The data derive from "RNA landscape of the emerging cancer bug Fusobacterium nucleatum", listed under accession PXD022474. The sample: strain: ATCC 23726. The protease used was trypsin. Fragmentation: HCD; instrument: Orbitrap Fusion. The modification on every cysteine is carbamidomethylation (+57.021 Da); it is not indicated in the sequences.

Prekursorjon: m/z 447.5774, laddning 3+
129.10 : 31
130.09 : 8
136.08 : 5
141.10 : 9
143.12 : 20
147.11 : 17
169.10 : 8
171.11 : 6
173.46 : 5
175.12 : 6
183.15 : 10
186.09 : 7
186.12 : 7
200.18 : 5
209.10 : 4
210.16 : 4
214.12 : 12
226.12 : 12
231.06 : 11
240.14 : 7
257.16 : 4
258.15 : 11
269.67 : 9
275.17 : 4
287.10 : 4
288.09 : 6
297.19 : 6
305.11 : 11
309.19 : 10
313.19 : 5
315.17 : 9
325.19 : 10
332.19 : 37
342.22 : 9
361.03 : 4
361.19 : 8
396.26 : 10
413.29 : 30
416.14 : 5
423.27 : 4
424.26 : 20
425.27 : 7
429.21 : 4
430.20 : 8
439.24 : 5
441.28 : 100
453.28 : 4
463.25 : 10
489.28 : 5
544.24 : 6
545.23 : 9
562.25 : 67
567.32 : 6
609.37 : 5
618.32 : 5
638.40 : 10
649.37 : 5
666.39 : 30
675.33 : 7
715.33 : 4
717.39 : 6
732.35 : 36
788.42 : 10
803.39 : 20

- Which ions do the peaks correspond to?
  147.11 is y1 +K, 275.17 is y2 +Q, 332.19 is y3 +G, 562.25 is y5 +DD, 675.33 is y6 +I, 732.35 is y7 +G, 803.39 is y8 +A, 342.22 is b3 +KVN, 441.28 is b4 +V, 269.67 is b5²⁺ +P, 609.37 is b6 +A, 666.39 is b7 +G, 129.10 is y1-H2O, 130.09 is y1-NH3, 257.16 is y2-H2O, 258.15 is y2-NH3, 315.17 is y3-NH3, 429.21 is y4-H2O, 430.20 is y4-NH3, 544.24 is y5-H2O, 545.23 is y5-NH3, 715.33 is y7-NH3, 210.16 is b2-H2O, 325.19 is b3-NH3, 423.27 is b4-H2O, 424.26 is b4-NH3, 649.37 is b7-NH3, 200.18 is a2, 413.29 is a4, 638.40 is a7, 141.10 is internal-PA-CO, 143.12 is internal-GI-CO, 169.10 is internal-PA, 171.11 is internal-GI, 186.09 is internal-GQ, 186.12 is internal-VN-CO, 214.12 is internal-VN, 226.12 is internal-PAG, 231.06 is internal-DD, 288.09 is internal-DDG, 313.19 is internal-VNV, 416.14 is internal-DDGQ

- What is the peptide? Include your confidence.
  KVNVPAGIDDGQK [firm, 99%]

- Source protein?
  Chaperone protein DnaJ (dnaJ, Q8RH03), residues 233 to 245.

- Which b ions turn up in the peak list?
  b3, b4, b5, b6 and b7.

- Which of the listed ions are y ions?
  y1, y2, y3, y5, y6, y7 and y8.